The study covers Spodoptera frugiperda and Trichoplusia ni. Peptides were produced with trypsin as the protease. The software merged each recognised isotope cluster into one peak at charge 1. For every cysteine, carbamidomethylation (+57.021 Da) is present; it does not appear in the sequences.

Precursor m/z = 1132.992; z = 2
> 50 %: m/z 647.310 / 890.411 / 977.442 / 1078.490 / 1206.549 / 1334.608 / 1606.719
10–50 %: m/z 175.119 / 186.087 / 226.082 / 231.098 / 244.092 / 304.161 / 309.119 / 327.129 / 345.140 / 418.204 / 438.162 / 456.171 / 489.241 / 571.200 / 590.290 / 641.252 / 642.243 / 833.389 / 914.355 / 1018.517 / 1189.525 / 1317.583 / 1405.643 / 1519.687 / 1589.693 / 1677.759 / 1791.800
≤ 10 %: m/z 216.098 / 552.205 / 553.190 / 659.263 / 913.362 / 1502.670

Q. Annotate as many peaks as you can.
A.
| m/z | ion |
|---|---|
| 175.119 | y1 |
| 304.161 | y2 |
| 418.204 | y3 |
| 489.241 | y4 |
| 590.290 | y5 |
| 647.310 | y6 |
| 833.389 | y7 |
| 890.411 | y8 |
| 977.442 | y9 |
| 1078.490 | y10 |
| 1206.549 | y11 |
| 1334.608 | y12 |
| 1405.643 | y13 |
| 1519.687 | y14 |
| 1606.719 | y15 |
| 1677.759 | y16 |
| 1791.800 | y17 |
| 244.092 | b2 |
| 345.140 | b3 |
| 659.263 | b6 |
| 1189.525 | y11-17 |
| 1317.583 | y12-17 |
| 1502.670 | y14-17 |
| 1589.693 | y15-17 |
| 226.082 | b2-18 |
| 327.129 | b3-18 |
| 456.171 | b4-18 |
| 571.200 | b5-17 |
| 641.252 | b6-18 |
| 642.243 | b6-17 |
| 913.362 | b9-18 |
| 914.355 | b9-17 |
| 216.098 | a2 |
| 186.087 | int NA |
| 231.098 | int TE |

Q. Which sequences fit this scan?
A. ENTENASNAQQTSGWGTANER (99%)

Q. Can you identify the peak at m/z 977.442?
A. m/z 977.442 corresponds to y9, i.e. the last 9 residues (SGWGTANER), charge 1+.

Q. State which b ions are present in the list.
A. b2, b3 and b6.